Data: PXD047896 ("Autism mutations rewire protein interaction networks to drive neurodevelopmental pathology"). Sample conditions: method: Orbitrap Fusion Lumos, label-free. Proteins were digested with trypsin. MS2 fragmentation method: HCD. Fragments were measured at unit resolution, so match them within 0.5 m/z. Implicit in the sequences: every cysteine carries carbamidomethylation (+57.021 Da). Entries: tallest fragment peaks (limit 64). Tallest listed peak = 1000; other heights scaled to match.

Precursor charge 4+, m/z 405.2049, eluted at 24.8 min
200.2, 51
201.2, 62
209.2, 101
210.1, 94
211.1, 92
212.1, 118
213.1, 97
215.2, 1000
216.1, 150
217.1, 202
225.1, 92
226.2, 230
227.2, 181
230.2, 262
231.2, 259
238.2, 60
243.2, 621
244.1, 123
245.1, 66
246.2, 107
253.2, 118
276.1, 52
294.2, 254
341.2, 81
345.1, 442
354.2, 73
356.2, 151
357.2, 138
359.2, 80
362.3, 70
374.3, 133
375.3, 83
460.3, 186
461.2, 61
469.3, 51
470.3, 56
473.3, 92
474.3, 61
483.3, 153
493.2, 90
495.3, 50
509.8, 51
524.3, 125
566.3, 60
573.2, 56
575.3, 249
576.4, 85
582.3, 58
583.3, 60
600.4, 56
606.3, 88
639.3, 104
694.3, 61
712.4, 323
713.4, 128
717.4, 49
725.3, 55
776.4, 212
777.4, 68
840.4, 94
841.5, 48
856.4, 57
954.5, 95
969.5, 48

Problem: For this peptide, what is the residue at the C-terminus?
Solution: Residue: lysine (K).

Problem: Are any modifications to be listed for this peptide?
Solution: Yes. The peptide carries the following: oxidation on M12.

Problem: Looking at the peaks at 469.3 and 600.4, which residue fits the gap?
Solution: The separation is 131.1, consistent with methionine (M) at residue mass 131.0.

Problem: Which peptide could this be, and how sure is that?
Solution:
1. LLELMNKHDTEM(ox)K | very strong

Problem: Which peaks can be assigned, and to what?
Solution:
* 294.2 = y2
* 575.3 = y9++
* 776.4 = y6
* 356.2 = b3
* 524.3 = y4
* 212.1 = y3++
* 639.3 = y5
* 209.2 = b2-H2O
* 777.4 = y6 isotope
* 566.3 = y9-H2O++
* 582.3 = b5-H2O
* 600.4 = b5
* 276.1 = y2-H2O
* 509.8 = y8++
* 469.3 = b4